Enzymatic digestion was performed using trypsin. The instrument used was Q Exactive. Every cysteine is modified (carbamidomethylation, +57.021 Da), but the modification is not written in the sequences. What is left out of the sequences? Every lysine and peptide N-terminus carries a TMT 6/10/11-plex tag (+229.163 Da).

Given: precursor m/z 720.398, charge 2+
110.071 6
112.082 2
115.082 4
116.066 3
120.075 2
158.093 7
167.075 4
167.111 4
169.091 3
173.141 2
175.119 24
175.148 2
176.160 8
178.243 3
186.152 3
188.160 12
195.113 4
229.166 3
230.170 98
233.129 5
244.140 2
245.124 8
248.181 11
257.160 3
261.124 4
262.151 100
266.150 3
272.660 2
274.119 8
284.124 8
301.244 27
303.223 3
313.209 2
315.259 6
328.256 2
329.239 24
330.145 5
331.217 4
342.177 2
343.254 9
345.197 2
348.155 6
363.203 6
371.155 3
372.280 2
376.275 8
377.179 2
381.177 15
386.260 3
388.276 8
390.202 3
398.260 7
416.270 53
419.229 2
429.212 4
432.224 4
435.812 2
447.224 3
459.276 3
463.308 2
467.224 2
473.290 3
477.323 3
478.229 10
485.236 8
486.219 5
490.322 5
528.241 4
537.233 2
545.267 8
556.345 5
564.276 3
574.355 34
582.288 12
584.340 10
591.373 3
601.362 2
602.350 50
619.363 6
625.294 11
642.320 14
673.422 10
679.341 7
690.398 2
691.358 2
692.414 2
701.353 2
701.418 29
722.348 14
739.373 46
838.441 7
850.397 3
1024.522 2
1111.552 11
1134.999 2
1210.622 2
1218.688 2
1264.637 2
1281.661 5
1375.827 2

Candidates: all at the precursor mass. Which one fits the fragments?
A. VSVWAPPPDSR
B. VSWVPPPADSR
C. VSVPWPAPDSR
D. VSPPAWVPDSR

(B)
The b and y ion matches total 9 for A, 13 for B, 9 for C and 7 for D.

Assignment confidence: firm, 99%
What each peak is: 262.151 -> y2, 230.170 -> intact tag, 416.270 -> b2, 602.350 -> b3, 739.373 -> y7, 574.355 -> a3, 701.418 -> b4, 301.244 -> a1, 329.239 -> b1, 175.119 -> y1, 381.177 -> internal PPAD, 722.348 -> y7-NH3, 642.320 -> y6, 1111.552 -> y10, 625.294 -> y6-NH3, 584.340 -> b3-H2O, 673.422 -> a4, 478.229 -> internal PPPAD, 245.124 -> y2-NH3, 545.267 -> y5, 284.124 -> internal PAD, 274.119 -> internal SW, 388.276 -> a2, 158.093 -> y1-NH3, 398.260 -> b2-H2O, 838.441 -> y8, 363.203 -> internal PPPA, 528.241 -> y5-NH3, 195.113 -> internal PP, 266.150 -> internal PPA, 371.155 -> internal PADS, 377.179 -> y3, 244.140 -> y2-H2O, 1024.522 -> y9